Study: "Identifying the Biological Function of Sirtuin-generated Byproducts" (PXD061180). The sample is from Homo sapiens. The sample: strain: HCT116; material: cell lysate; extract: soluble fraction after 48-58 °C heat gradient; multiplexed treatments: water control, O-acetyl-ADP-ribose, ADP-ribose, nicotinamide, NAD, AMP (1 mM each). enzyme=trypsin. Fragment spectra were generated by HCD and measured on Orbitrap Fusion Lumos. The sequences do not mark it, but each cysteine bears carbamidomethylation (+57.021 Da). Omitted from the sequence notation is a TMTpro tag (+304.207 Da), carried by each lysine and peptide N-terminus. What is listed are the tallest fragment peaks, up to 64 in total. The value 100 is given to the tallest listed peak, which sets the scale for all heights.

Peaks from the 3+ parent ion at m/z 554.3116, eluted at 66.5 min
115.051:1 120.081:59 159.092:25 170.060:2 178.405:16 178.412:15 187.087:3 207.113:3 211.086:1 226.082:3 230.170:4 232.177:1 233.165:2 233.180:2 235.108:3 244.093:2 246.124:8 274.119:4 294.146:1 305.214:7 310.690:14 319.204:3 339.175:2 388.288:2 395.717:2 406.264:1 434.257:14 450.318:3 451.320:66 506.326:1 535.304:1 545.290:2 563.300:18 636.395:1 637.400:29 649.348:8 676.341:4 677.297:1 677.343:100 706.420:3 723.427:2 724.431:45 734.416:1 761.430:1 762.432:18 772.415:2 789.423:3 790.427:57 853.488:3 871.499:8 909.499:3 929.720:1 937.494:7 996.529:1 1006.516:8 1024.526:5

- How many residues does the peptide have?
  Residues: 8.

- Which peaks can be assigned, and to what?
  m/z 451.320: y(1)
m/z 637.400: y(2)
m/z 319.204: y(2)²⁺
m/z 724.431: y(3)
m/z 871.499: y(4)
m/z 434.257: b(1)
m/z 563.300: b(2)
m/z 677.343: b(3)
m/z 790.427: b(4)
m/z 937.494: b(5)
m/z 1024.526: b(6)
m/z 310.690: y(2)-NH3²⁺
m/z 706.420: y(3)-H2O
m/z 853.488: y(4)-H2O
m/z 545.290: b(2)-H2O
m/z 772.415: b(4)-H2O
m/z 1006.516: b(6)-H2O
m/z 406.264: a(1)
m/z 535.304: a(2)
m/z 649.348: a(3)
m/z 762.432: a(4)
m/z 909.499: a(5)
m/z 996.529: a(6)
m/z 207.113: int. FS-CO
m/z 226.082: int. EN-H2O
m/z 235.108: int. FS
m/z 244.093: int. EN
m/z 246.124: int. SW-CO
m/z 274.119: int. SW
m/z 120.081: imm F
m/z 159.092: imm W
m/z 305.214: intact tag

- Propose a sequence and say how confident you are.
  1. EENLFSWK | 0.99

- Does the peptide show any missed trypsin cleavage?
  Zero.

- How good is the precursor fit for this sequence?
  The error is +0.7 ppm relative to the theoretical m/z of 554.3112.

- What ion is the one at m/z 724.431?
  m/z 724.431 is labelled y(3), which refers to the last 3 residues (SWK), charge 1+.